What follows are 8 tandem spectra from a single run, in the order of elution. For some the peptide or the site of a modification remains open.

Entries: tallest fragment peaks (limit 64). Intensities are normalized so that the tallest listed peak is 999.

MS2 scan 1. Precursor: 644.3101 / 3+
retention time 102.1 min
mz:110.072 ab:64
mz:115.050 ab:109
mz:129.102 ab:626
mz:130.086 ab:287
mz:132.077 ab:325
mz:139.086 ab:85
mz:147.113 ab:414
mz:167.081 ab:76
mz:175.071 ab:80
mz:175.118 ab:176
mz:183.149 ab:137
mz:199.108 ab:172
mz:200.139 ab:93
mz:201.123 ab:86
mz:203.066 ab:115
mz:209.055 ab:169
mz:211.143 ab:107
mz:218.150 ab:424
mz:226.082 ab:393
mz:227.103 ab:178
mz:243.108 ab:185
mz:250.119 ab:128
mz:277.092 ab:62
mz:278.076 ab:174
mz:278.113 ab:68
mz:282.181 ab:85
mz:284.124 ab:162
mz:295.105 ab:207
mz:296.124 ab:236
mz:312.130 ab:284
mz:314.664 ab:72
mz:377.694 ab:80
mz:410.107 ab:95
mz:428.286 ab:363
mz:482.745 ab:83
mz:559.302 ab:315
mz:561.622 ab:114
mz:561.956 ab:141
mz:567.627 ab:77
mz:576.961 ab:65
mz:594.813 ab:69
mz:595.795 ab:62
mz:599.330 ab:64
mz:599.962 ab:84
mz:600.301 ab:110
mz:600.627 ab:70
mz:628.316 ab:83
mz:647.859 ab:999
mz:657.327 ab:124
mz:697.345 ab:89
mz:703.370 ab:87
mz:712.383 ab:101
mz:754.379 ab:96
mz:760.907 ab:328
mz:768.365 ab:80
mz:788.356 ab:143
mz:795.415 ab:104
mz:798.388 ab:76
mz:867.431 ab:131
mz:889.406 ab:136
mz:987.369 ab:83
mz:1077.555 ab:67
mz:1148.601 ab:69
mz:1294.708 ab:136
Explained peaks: 129.10 y1-18; 130.09 y1-17; 147.11 y1; 175.07 internal SS; 183.15 internal PL-28; 199.11 internal PE-28; 200.14 y2-18; 201.12 y2-17; 211.14 internal PL; 218.15 y2; 226.08 b2-17; 227.10 internal PE; 243.11 b2; 282.18 internal PLA; 312.13 b3-98; 410.11 b3; 428.29 y4; 599.33 y12(2+); 647.86 y13(2+); 703.37 y14-18(2+); 712.38 y14(2+); 760.91 y15(2+); 795.42 y16-98(2+); 1294.71 y13
Best match: NQS(ph)PEPSSGPRGEVPLAK selected as M+1 [90%]
Modified residues: phosphorylation on S3
Bond coverage: 8 of 17
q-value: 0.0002
Source protein: Raftlin (RFTN1, Q14699)
Measured neutral mass: 1929.908 Da (M+1 peak)

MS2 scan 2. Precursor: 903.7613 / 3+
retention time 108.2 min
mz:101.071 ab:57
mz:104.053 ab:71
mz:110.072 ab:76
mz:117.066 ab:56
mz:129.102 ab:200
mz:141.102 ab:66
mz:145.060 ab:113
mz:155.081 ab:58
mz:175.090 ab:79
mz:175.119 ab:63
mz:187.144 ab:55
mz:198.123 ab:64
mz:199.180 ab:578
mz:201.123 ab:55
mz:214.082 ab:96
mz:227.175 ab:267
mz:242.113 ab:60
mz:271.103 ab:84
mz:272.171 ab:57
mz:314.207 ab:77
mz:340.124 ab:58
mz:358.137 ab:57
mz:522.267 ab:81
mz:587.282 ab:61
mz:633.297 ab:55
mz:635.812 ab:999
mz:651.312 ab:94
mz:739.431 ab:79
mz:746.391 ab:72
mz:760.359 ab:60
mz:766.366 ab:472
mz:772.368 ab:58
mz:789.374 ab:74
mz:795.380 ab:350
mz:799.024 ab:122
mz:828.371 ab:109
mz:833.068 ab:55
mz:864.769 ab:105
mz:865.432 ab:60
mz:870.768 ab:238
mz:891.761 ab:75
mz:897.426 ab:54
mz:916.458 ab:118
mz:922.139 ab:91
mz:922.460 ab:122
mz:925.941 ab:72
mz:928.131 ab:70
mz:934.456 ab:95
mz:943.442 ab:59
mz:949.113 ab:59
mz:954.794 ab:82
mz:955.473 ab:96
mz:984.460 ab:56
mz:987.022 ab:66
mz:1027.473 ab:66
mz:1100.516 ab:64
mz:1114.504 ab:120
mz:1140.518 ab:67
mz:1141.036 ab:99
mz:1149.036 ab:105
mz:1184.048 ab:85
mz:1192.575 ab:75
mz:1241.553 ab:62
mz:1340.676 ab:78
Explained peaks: 117.07 internal GS-28; 145.06 internal GS; 155.08 internal PG; 175.12 y1; 199.18 a2; 201.12 internal IS; 227.18 b2; 242.11 internal SPG; 272.17 y2; 314.21 b3; 522.27 y4; 587.28 y10(2+); 633.30 y5-18; 635.81 y11(2+); 651.31 y5; 799.02 y22(3+); 870.77 prec-98(3+); 897.43 prec-18(3+); 934.46 y17-98(2+); 1100.52 y21-98(2+); 1241.55 y23(2+); 1340.68 b14-98
Best match: IISPGSSTPSSTRS(ph)PPPGRDESYPR selected as M+1 [70%]; else IISPGSSTPSS(ph)TRSPPPGRDESYPR selected as M+1 [5%]; else IISPGSSTPS(ph)STRSPPPGRDESYPR selected as M+1 [5%]; else something unlisted [20%]
These differ only in where the modification sits.
Source protein: Regulation of nuclear pre-mRNA domain-containing protein 2 (RPRD2, Q5VT52)
Measured neutral mass: 2708.262 Da (M+1 peak)

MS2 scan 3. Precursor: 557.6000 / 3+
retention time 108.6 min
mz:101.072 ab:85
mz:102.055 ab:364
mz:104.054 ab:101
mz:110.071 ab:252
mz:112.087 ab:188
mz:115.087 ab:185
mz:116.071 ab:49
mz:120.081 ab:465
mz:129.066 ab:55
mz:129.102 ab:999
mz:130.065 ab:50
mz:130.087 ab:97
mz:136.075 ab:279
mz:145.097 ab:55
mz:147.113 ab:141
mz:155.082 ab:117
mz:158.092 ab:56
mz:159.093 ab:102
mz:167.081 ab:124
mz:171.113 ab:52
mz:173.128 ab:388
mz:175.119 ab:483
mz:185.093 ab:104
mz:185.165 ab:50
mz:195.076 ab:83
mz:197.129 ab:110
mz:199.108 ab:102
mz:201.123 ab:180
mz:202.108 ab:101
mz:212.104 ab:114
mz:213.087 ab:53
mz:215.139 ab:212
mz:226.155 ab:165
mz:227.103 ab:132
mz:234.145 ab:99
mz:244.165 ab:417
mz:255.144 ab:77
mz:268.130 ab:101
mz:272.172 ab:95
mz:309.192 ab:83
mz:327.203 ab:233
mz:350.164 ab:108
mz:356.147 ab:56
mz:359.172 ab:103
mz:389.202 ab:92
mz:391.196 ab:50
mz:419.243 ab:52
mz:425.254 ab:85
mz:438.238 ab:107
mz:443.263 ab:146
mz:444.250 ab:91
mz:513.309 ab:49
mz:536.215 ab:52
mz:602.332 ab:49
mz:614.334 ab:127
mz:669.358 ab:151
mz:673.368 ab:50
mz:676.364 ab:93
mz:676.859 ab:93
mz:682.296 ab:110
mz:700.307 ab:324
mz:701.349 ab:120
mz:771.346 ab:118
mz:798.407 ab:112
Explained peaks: 101.07 imm. Q; 102.06 imm. E; 120.08 imm. F; 129.10 y1-18; 130.09 y1-17; 147.11 y1; 226.16 y2-18; 244.17 y2; 327.20 y3-98; 356.15 internal PEE; 391.20 b7-17(2+); 425.25 b4-18; 443.26 b4; 536.22 y4-17; 602.33 y5-98; 669.36 b6; 673.37 y6-98; 682.30 y5-18; 700.31 y5; 771.35 y6; 798.41 b7
Best match: KLNSPEETAFQT(ph)PK selected as M+1 [99%]
Modified residues: phosphorylation on T12
Bond coverage: 7 of 13
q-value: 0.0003
Source protein: Nucleoporin NDC1 (NDC1, Q9BTX1)
Measured neutral mass: 1669.778 Da (M+1 peak)

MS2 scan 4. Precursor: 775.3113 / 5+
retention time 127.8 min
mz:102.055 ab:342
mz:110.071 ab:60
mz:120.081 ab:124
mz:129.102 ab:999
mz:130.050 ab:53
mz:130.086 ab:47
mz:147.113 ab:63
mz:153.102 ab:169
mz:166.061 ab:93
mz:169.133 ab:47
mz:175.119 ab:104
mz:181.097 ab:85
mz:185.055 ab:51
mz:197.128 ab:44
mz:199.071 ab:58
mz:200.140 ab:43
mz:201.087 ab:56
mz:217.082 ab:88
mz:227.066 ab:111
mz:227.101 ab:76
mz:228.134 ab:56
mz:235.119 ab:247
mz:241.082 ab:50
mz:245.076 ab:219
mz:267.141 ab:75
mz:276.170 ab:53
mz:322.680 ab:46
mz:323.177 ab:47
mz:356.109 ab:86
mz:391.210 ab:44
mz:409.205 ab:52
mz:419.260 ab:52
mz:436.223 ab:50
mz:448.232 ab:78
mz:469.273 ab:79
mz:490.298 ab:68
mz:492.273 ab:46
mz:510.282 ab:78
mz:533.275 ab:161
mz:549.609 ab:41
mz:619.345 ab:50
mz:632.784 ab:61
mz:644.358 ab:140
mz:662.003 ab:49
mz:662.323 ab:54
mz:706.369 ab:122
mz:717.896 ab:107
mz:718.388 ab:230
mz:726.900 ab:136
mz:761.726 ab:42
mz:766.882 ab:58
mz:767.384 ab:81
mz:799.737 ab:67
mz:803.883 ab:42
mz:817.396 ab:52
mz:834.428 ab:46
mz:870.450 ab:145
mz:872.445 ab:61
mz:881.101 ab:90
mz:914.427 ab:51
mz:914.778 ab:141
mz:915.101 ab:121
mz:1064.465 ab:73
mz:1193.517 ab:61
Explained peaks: 102.06 imm. E; 110.07 imm. H; 120.08 imm. F; 129.10 y1-18; 130.09 y1-17; 147.11 y1; 276.17 b2; 409.21 y8-17(2+); 419.26 y4; 490.30 y5; 492.27 b4-18; 510.28 b4; 619.35 y6; 632.78 y12(2+); 706.37 y7; 817.40 y8-17; 834.43 y8; 1064.47 y10; 1193.52 y11
Best match: FKPHPSNMMS(ph)KLS(ph)SEDEEEDEAEDDQSEASGKK selected as M+1 [20%]; else FKPHPSNMMS(ph)KLSS(ph)EDEEEDEAEDDQSEASGKK selected as M+1 [15%]; else FKPHPSNMMSKLS(ph)S(ph)EDEEEDEAEDDQSEASGKK selected as M+1 [15%]; else FKPHPS(ph)NMMS(ph)KLSSEDEEEDEAEDDQSEASGKK selected as M+1 [15%]; else something unlisted [35%]
These differ only in where the modification sits.
Measured neutral mass: 3871.520 Da (M+1 peak)

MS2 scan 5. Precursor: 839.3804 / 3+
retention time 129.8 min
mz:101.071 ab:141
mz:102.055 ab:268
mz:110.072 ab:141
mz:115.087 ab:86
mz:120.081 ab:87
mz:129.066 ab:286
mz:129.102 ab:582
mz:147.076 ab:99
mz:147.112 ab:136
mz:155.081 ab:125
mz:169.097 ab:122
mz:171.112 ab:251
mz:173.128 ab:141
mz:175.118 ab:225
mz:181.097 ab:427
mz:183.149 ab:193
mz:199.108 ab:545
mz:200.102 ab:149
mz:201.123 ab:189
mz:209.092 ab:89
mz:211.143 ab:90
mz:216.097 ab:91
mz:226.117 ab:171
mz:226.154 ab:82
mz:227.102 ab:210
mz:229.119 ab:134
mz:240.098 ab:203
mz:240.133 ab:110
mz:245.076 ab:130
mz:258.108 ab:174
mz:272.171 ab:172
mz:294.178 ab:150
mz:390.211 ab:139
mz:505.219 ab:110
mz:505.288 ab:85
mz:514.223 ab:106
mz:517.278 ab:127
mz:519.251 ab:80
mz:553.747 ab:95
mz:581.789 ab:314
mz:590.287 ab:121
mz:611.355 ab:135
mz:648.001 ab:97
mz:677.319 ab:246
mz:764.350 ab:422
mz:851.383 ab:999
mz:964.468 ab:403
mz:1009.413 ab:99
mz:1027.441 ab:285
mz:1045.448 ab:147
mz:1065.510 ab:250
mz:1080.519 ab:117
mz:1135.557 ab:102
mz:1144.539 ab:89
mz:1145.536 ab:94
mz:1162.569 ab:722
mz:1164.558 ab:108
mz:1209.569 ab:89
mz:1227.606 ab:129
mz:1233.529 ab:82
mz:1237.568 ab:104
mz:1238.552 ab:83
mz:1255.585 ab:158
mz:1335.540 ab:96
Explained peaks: 101.07 imm. Q; 102.06 a1; 171.11 internal PT-28; 173.13 internal IS-28; 175.12 y1; 181.10 internal PT-18; 183.15 internal PL-28; 199.11 internal PT; 201.12 internal IS; 211.14 internal PL; 216.10 internal NT; 240.10 b2-18; 258.11 b2; 390.21 y3; 519.25 y4; 581.79 y11(2+); 590.29 y5; 677.32 y6; 764.35 y7; 851.38 y8; 964.47 y9; 1045.45 b10-98; 1065.51 y10; 1080.52 y21-98(2+); 1145.54 y11-17; 1162.57 y11; 1255.59 b12-98
Best match: EQGTESRSST(ph)PLPTISSSAENTR selected as M+1 [35%]; else EQGTESRSS(ph)TPLPTISSSAENTR selected as M+1 [20%]; else EQGT(ph)ESRSSTPLPTISSSAENTR selected as M+1 [15%]; else EQGTES(ph)RSSTPLPTISSSAENTR selected as M+1 [15%]; else something unlisted [15%]
These differ only in where the modification sits.
Source protein: Lamina-associated polypeptide 2, isoform alpha (TMPO, P42166)
Measured neutral mass: 2515.119 Da (M+1 peak)

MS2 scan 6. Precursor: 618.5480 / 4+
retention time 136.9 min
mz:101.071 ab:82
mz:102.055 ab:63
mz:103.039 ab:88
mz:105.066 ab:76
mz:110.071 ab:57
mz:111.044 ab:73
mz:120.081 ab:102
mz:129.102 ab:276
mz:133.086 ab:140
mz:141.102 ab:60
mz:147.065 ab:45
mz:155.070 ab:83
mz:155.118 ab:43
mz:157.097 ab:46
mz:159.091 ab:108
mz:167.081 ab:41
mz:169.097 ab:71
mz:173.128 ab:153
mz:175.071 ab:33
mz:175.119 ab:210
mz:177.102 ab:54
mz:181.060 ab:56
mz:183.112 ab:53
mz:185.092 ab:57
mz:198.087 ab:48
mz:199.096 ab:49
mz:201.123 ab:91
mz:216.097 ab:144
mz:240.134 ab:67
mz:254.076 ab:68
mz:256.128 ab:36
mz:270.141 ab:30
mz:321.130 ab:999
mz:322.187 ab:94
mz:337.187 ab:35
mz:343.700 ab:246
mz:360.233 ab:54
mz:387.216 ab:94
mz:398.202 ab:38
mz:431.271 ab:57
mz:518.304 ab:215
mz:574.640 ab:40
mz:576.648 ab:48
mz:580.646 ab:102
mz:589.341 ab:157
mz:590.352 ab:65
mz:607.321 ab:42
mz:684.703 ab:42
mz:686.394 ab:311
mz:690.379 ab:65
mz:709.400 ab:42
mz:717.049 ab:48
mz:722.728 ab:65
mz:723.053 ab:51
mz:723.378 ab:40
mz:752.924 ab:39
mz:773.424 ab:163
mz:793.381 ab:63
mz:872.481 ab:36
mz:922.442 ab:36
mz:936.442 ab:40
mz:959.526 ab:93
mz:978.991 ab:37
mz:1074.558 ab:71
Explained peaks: 101.07 imm. Q; 102.06 imm. E; 159.09 imm. W; 173.13 a2; 175.12 y1; 183.11 b2-18; 198.09 internal SAG-18; 201.12 b2; 216.10 internal SAG; 256.13 internal SPA; 270.14 b3-18; 343.70 y7(2+); 360.23 y3; 387.22 y8(2+); 398.20 b4-18; 431.27 y4; 518.30 y5; 589.34 y6; 686.39 y7; 773.42 y8; 922.44 y18-98(2+); 959.53 y10; 978.99 y19-98(2+); 1074.56 y11
Best match: LSSQIS(ph)AGEEKWN(deam)SVSPASAGKR selected as M+1 [90%]
Modified residues: phosphorylation on S6 and deamidation on N13
Bond coverage: 10 of 22
Source protein: Protein LYRIC (MTDH, Q86UE4)
Measured neutral mass: 2470.163 Da (M+1 peak)

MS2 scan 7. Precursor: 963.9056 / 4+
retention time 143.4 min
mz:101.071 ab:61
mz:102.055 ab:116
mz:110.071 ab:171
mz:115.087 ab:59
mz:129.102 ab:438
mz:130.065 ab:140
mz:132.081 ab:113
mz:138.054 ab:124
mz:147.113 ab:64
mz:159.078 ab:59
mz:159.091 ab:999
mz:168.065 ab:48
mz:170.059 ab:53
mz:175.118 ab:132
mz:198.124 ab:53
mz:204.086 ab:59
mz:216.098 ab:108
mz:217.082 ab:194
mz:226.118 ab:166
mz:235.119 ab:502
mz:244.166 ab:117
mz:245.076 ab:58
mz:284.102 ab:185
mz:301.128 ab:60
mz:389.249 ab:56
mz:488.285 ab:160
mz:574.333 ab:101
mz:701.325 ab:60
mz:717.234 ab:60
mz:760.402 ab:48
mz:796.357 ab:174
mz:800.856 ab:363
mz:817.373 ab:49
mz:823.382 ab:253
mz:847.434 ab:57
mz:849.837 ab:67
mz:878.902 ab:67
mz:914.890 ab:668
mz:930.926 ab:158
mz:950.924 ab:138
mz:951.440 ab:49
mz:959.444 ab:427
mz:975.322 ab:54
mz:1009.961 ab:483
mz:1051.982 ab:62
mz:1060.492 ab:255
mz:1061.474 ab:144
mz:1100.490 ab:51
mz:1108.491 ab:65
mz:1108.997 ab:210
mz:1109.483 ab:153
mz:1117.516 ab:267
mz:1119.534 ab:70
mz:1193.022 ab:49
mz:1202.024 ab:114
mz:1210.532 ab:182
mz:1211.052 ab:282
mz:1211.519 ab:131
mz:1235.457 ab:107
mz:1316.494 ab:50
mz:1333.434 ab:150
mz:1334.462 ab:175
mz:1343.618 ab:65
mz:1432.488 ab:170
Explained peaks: 101.07 imm. Q; 102.06 imm. E; 110.07 imm. H; 129.10 y1-18; 147.11 y1; 159.09 imm. W; 216.10 internal NT; 217.08 internal ED-28; 235.12 b2; 245.08 internal ED; 301.13 internal WN; 389.25 y4; 574.33 y6; 717.23 b5; 760.40 y7; 823.38 y17(2+); 847.43 y8; 878.90 y18-17(2+); 930.93 y19(2+); 950.92 y20-17(2+); 959.44 y20(2+); 975.32 b7; 1009.96 y21(2+); 1051.98 y22-17(2+); 1060.49 y22(2+); 1108.49 y23-18(2+); 1109.00 y23-17(2+); 1117.52 y23(2+); 1119.53 y11; 1202.02 y24-17(2+); 1210.53 y24(2+); 1235.46 b11-98; 1333.43 b11; 1432.49 b12
Best match: HPS(ph)WEEEEDGGVWNTTGSQGSASSHNSASWGQGGKK selected as M+1 [90%]
Modified residues: phosphorylation on S3
Bond coverage: 17 of 35
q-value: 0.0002
Source protein: Trinucleotide repeat-containing gene 6B protein (TNRC6B, Q9UPQ9)
Measured neutral mass: 3851.593 Da (M+1 peak)

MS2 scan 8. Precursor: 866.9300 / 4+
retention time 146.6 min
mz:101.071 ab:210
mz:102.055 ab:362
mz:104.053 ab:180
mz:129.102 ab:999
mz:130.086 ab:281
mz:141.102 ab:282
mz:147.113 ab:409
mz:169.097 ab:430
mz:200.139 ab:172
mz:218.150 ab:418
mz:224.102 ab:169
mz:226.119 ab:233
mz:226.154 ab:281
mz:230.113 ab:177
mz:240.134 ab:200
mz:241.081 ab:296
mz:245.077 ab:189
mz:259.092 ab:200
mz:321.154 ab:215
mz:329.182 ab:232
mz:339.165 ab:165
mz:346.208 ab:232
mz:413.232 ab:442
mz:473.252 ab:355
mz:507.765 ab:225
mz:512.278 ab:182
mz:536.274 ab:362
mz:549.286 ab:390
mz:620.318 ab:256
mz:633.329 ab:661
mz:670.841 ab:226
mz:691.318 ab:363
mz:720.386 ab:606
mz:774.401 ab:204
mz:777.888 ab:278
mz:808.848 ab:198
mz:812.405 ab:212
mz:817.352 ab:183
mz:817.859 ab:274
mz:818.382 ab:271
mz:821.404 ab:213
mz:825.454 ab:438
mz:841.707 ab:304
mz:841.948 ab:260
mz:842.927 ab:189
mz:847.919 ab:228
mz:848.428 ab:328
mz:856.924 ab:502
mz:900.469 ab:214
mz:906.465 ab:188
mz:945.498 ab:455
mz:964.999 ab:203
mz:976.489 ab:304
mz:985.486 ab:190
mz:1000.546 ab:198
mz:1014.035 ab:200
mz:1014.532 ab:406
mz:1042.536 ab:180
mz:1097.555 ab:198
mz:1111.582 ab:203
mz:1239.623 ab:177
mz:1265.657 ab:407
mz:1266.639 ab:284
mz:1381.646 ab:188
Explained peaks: 101.07 imm. Q; 102.06 imm. E; 129.10 y1-18; 130.09 y1-17; 147.11 y1; 200.14 y2-18; 218.15 y2; 226.12 internal GPA; 329.18 y3-17; 346.21 y3; 473.25 y9(2+); 507.77 y10-98(2+); 670.84 b13(2+); 691.32 y13(2+); 720.39 y7; 777.89 b15(2+); 812.41 b16-18(2+); 818.38 y16-17(2+); 821.40 b16(2+); 847.92 b17-18(2+); 848.43 b17-18(2+) M+1; 856.92 b17(2+); 906.47 b18(2+); 945.50 y9; 976.49 b20-18(2+); 985.49 b20(2+); 1111.58 b11; 1381.65 y13
Best match: ISDGKKQEGPATQVDSAVGTLPATS(ph)PQSTSVQAK selected as M+1 [90%]
Modified residues: phosphorylation on S25
Bond coverage: 13 of 33
Source protein: Isoform 6 of Treacle protein (TCOF1, Q13428-6)
Measured neutral mass: 3463.691 Da (M+1 peak)

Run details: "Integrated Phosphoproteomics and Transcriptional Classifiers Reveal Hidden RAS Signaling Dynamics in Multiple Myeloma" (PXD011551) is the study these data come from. Derived from Homo sapiens. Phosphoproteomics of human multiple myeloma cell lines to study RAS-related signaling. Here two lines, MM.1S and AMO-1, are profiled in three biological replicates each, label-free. Sample conditions: health: multiple myeloma; strain: AMO-1; extract: phosphopeptide enrichment (Fe3+-IMAC). Proteins were subjected to digestion with trypsin. How were the spectra acquired? On Q Exactive Plus, using HCD.